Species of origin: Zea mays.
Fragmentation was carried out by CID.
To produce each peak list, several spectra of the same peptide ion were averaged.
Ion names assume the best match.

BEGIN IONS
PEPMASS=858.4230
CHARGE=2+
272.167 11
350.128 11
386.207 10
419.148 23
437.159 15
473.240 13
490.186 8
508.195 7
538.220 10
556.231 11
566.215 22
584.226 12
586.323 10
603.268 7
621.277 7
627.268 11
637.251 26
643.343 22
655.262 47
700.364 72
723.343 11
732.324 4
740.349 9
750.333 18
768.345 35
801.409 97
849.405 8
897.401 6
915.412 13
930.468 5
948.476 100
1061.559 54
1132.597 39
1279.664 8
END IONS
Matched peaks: y9 (948.476) | y8 (801.409) | y7 (700.364) | y10 (1061.559) | b6 (655.262) | y11 (1132.597) | b7 (768.345) | b6-H2O (637.251) | b4-H2O (419.148) | b5-H2O (566.215) | y6 (643.343) | b7-H2O (750.333) | b4 (437.159) | b8 (915.412) | y4 (473.240) | b5 (584.226) | a6 (627.268) | b3 (350.128) | y2 (272.167) | a5 (556.231) | y5 (586.323) | y3 (386.207) | a7 (740.349) | y12 (1279.664) | precursor-H2O++ (849.405) | b8-H2O (897.401) | y9-H2O (930.468)
Putative peptide: SDFSFALFTGGLSNPR (99%)
Formula: C78H114N20O24
Share of listed intensity explained: 93%
Bond coverage: 12 of 15
Order not fixed by the main ion series: S1-F3, P15-R16